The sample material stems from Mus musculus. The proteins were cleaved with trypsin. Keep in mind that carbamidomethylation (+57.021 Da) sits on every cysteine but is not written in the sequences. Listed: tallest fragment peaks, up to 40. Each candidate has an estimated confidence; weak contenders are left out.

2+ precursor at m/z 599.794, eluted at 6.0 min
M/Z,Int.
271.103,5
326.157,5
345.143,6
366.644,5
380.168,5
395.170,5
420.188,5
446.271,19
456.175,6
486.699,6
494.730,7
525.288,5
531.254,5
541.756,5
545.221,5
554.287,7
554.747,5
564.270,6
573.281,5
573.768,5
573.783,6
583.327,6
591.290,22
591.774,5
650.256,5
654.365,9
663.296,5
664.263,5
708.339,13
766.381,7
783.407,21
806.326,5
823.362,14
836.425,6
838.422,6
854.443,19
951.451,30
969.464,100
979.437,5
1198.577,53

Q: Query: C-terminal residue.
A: K = lysine.

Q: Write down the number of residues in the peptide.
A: Length: 11 residues.

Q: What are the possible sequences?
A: TQDAEAHGNKK (0.99)

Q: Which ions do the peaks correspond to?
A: 345.14 -> b3; 380.17 -> internal AHGN; 446.27 -> y4; 545.22 -> b5; 583.33 -> y5; 654.37 -> y6; 766.38 -> y7-17; 783.41 -> y7; 836.43 -> y8-18; 854.44 -> y8; 951.45 -> y9-18; 969.46 -> y9; 1198.58 -> parent

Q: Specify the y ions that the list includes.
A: y4, y5, y6, y7, y8 and y9.